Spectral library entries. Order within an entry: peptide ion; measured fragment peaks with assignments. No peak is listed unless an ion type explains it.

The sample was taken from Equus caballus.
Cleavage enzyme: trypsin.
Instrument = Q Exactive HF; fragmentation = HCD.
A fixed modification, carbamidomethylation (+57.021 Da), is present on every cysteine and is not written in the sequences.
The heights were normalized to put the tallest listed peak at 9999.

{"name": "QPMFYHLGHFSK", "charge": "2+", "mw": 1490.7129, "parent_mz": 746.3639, "ms2": [[208.108, 8858, "b2-H2O"], [209.091, 1991, "b2-NH3"], [216.135, 1941, "y2-H2O"], [234.145, 8838, "y2"], [340.133, 9999, "b3-NH3"], [381.214, 7234, "y3"], [487.201, 3323, "b4-NH3"], [518.274, 2278, "y4"], [575.295, 5926, "y5"], [664.805, 1911, "b11-NH3²⁺"], [665.313, 2624, "b11-NH3²⁺+i"], [673.817, 2392, "y11-NH3²⁺"], [688.376, 4771, "y6"], [787.328, 4547, "b6-NH3"], [825.437, 4852, "y7"], [988.500, 3456, "y8"], [1094.490, 3674, "b9-NH3"]]}
Posterior probability: 0.99

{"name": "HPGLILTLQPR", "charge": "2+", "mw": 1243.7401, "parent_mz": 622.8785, "ms2": [[155.081, 1157, "int. PG"], [175.119, 171, "y1"], [199.181, 134, "int. LI-CO"], [214.155, 134, "int. LQ-CO"], [217.109, 107, "b2-H2O"], [227.176, 101, "int. LI"], [235.119, 6030, "b2"], [242.150, 280, "int. LQ"], [255.146, 732, "y2-NH3"], [268.166, 1604, "int. PGL"], [272.172, 577, "y2"], [274.130, 1793, "b3-H2O"], [292.141, 135, "b3"], [381.250, 688, "int. PGLI"], [387.215, 191, "b4-H2O"], [400.229, 291, "y3"], [405.225, 218, "b4"], [494.332, 254, "int. PGLIL"], [500.301, 122, "b5-H2O"], [513.314, 500, "y4"], [518.307, 119, "b5"], [554.348, 873, "y10²⁺"], [613.377, 103, "b6-H2O"], [613.873, 9760, "p-H2O²⁺"], [614.372, 9999, "p-H2O²⁺+i"], [714.430, 114, "b7-H2O"], [727.446, 2551, "y6"], [827.508, 170, "b8-H2O"], [840.531, 1728, "y7"], [953.615, 1462, "y8"], [956.562, 221, "b9-NH3"], [1010.637, 4912, "y9"], [1107.690, 3242, "y10"]]}
Posterior probability: 0.99

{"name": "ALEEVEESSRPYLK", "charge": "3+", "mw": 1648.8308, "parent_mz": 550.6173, "ms2": [[157.133, 9999, "a2"], [185.129, 2868, "b2"], [231.097, 1533, "int. EE-CO"], [241.083, 866, "int. EE-H2O"], [259.092, 2641, "int. EE"], [260.195, 820, "y2"], [358.162, 1341, "int. EEV"], [490.263, 1247, "y8²⁺"], [545.782, 1157, "y9-H2O²⁺"], [554.782, 1692, "y9²⁺"], [604.318, 2680, "y10²⁺"], [659.839, 1566, "y11-H2O²⁺"], [668.835, 1484, "y11²⁺"], [724.356, 3764, "y12-H2O²⁺"], [724.844, 1302, "y12-NH3²⁺"], [733.364, 5746, "y12²⁺"], [850.474, 1732, "y7"], [962.489, 669, "y8-NH3"], [979.528, 1848, "y8"], [1108.566, 2092, "y9"]]}
Posterior probability: 0.99